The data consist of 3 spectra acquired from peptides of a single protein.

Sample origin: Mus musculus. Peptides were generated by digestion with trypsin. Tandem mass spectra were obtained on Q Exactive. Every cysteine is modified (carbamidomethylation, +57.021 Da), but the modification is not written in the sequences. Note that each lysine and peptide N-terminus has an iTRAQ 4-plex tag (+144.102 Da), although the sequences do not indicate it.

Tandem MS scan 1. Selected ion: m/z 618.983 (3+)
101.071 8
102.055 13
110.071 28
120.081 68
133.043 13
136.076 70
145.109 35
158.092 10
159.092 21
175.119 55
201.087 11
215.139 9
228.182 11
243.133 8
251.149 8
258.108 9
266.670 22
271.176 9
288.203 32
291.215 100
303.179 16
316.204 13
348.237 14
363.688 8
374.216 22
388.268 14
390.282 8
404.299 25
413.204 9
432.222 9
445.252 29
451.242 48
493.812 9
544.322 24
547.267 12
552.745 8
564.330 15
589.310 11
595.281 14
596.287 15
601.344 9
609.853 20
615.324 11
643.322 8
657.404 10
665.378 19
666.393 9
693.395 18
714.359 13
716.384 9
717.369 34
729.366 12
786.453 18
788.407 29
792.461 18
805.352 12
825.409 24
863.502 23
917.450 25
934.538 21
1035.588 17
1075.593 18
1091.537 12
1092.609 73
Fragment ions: y1 (291.215) | y2 (451.242) | y3 (564.330) | y4 (665.378) | y5 (825.409) | y5(2+) (413.204) | y12(3+) (547.267) | b2 (303.179) | b5 (717.369) | b6 (788.407) | b7 (917.450) | immonium E (102.055) | immonium C(cam) (133.043) | immonium W (159.092) | intact tag (145.109)
Likeliest peptide: ASWEVAEICTLCK 99%

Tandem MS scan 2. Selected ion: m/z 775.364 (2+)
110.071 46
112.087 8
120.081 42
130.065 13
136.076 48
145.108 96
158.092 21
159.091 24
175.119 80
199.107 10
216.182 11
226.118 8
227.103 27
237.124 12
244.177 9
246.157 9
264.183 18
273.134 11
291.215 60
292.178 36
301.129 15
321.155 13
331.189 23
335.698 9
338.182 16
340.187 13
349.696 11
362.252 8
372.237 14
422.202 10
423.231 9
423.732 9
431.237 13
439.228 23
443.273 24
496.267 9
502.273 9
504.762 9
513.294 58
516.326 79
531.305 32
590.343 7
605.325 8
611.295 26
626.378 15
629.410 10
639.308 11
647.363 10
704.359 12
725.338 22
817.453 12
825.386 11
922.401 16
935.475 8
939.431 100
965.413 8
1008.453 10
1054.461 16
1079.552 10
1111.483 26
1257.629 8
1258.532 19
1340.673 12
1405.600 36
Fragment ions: y1 (175.119) | y2 (338.182) | y3 (439.228) | y5 (639.308) | y6 (825.386) | y7 (939.431) | y8 (1054.461) | b1 (292.178) | b3 (496.267) | b4 (611.295) | b5 (725.338) | b8 (1111.483) | y1-NH3 (158.092) | y2-NH3 (321.155) | y3-NH3 (422.202) | y7-NH3 (922.401) | a1 (264.183) | internal NW-CO (273.134) | internal NW (301.129) | immonium R-NH3 (112.087) | immonium F (120.081) | immonium Y (136.076) | immonium W (159.091) | intact tag (145.108)
Likeliest peptide: FFGN(+0.98)NWAETYR 99%

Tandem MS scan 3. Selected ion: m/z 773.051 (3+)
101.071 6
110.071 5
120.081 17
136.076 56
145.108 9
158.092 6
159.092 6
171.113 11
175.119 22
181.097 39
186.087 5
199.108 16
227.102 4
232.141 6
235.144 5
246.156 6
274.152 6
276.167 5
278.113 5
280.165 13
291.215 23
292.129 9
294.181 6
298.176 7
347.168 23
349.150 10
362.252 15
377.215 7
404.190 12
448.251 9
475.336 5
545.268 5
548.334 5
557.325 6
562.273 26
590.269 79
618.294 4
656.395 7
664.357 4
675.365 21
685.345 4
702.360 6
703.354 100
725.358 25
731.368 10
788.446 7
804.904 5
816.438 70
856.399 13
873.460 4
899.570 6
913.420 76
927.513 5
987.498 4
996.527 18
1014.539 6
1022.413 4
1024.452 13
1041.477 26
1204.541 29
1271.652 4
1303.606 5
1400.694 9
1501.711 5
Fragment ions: y1 (175.119) | y2 (276.167) | y3 (377.215) | y4 (448.251) | y6 (725.358) | y7 (856.399) | y8 (913.420) | y9 (1041.477) | y10 (1204.541) | y11 (1303.606) | y13 (1501.711) | b1 (232.141) | b2 (347.168) | b3 (404.190) | b4 (590.269) | b5 (703.354) | b6 (816.438) | b8 (1014.539) | y1-NH3 (158.092) | y5-NH3 (545.268) | y9-NH3 (1024.452) | b5-H2O (685.345) | b8-H2O (996.527) | a4 (562.273) | a6 (788.446) | internal PT-CO (171.113) | internal PT-H2O (181.097) | internal QG (186.087) | internal PT (199.108) | internal YN (278.113) | internal PTV-H2O (280.165) | internal YQ (292.129) | internal PTV (298.176) | internal YQG (349.150) | immonium Q (101.071) | immonium Y (136.076) | immonium W (159.092) | intact tag (145.108)
Likeliest peptide: SN(+0.98)GWILPTVYQGMYNATTR 99%

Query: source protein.
Aflatoxin B1 aldehyde reductase member 2 (Akr7a2, Q8CG76).

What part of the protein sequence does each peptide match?
ASWEVAEICTLCK (182-194), SNGWILPTVYQGMYNATTR (195-213), FFGNNWAETYR (259-269).

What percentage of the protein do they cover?
12% (43 of 367 residues).